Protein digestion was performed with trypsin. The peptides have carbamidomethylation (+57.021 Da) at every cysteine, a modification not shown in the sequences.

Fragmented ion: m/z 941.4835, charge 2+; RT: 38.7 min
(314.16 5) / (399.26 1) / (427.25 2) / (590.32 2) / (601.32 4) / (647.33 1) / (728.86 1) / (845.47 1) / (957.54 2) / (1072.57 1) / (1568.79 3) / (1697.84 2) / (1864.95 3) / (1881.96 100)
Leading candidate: LAEIYGYDISRPATNAK
Match probability: 0.99
Molecular formula: C84H132N22O27
Explained intensity: 19%
Observed mass: 1880.952 Da
Residues the ladder does not order: L1-A2, I9-R11, P12-K17
Marked peaks: [(314.16, "b3"), (399.26, "a4"), (427.25, "b4"), (590.32, "b5"), (601.32, "y6"), (647.33, "b6"), (957.54, "y9"), (1072.57, "y10"), (1568.79, "y14"), (1697.84, "y15")]